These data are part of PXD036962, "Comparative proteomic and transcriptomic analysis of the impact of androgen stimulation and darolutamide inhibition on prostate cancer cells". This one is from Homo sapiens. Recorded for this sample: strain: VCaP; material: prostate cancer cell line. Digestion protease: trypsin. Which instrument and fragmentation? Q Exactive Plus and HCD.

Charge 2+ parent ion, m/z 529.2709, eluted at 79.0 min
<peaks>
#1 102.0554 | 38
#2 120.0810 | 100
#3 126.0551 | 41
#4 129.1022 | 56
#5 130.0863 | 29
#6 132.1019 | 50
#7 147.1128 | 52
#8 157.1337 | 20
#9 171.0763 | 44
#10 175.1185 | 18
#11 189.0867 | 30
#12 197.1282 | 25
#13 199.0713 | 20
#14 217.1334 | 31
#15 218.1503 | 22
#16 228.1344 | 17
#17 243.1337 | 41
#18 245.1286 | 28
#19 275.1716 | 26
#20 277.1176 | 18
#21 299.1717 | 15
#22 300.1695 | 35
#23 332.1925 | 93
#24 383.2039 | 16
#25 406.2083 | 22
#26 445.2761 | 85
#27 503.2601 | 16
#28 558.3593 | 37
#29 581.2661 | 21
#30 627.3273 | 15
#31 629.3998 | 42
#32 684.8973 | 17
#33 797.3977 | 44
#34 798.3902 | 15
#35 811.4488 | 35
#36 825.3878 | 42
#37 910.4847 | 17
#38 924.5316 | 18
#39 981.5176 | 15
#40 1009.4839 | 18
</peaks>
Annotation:
132.1019: y1
406.2083: b3
503.2601: b4
797.3977: b6
243.1337: y2-H2O
102.0554: imm E
120.0810: imm F
Call: KYNPFFEL
Match confidence: very high, 98%
Also possible: none close
Calculated mass: 1056.5280 Da; Mass error: -0.7 ppm; Matched intensity: 23%; Cleavages seen: 4 of 7; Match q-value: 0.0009; Protein match: Bridge-like lipid transfer protein family member 3A (BLTP3A, Q6BDS2); Precursor neutral mass: 1056.527 Da